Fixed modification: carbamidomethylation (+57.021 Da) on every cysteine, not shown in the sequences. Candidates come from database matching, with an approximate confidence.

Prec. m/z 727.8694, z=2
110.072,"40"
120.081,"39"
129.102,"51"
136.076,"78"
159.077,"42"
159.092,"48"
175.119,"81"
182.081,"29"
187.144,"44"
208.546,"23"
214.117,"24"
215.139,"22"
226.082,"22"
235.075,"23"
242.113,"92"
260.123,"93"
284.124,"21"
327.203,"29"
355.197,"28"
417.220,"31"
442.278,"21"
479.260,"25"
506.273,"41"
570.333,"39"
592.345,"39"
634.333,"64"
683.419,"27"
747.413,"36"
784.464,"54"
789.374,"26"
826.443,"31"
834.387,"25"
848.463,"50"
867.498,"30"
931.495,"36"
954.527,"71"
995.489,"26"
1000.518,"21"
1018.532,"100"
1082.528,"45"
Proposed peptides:
* TGTLSM[Oxidation]TIQAM[Oxidation]LR [firm]
Mods: oxidation on M6 and oxidation on M11
Molecular formula: C59H107N17O21S2
Share of listed intensity explained: 53%
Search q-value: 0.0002
Ion assignments: 159.08 (b2) | 175.12 (y1) | 242.11 (b3-H2O) | 260.12 (b3) | 355.20 (b4-H2O) | 442.28 (y4-CH4SO) | 506.27 (y4) | 570.33 (y5-CH4SO) | 634.33 (y5) | 683.42 (y6-CH4SO) | 747.41 (y6) | 784.46 (y7-CH4SO) | 848.46 (y7) | 931.50 (y8-CH4SO) | 995.49 (y8) | 1018.53 (y9-CH4SO) | 1082.53 (y9)

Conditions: The digesting enzyme was trypsin. Acquisition: HCD on Q Exactive.